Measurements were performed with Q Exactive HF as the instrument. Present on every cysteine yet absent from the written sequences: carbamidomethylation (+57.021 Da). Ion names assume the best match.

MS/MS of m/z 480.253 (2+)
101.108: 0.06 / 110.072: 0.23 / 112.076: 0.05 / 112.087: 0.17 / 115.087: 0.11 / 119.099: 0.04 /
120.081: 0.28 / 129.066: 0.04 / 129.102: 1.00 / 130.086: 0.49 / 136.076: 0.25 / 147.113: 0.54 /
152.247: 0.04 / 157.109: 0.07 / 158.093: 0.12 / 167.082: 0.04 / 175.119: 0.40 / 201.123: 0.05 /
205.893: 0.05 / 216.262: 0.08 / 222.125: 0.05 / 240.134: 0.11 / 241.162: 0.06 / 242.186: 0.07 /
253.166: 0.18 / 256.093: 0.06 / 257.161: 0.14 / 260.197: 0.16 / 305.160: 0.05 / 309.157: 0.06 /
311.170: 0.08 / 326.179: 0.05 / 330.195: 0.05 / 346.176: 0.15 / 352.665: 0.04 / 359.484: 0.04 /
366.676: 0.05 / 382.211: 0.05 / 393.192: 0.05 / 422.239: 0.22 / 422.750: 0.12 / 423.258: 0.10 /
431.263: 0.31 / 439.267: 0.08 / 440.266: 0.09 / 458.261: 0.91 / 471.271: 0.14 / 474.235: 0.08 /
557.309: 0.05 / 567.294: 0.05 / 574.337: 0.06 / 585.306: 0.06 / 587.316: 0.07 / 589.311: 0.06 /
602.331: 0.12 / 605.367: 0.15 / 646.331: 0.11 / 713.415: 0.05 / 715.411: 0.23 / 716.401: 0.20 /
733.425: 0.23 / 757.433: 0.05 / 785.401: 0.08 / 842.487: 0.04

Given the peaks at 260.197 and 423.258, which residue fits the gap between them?
The peaks are 163.061 apart, matching tyrosine (Y) with residue mass 163.063.

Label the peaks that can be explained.
147.113: y_1 +K, 260.197: y_2 +L, 423.258: y_3 +Y, 257.161: b_2 +KQ, 129.102: y_1-H2O, 130.086: y_1-NH3, 242.186: y_2-H2O, 605.367: y_5-H3PO4, 733.425: y_6-H3PO4, 240.134: b_2-NH3, 326.179: b_3-H3PO4, 439.267: b_4-H3PO4, 602.331: b_5-H3PO4, 715.411: b_6-H3PO4, 101.108: a_1, 431.263: parent-H3PO4 2+, 136.076: imm Y

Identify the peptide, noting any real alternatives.
KQS(+79.97)LYLK
ID confidence: firm

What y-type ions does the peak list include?
y1, y2 and y3.

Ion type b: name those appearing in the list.
b2.

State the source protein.
Transforming acidic coiled-coil-containing protein 3 (TACC3, Q9Y6A5), residues 556 to 562.

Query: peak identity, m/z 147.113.
The identity of the m/z 147.113 peak is y_1: the last residue (K), charge 1+.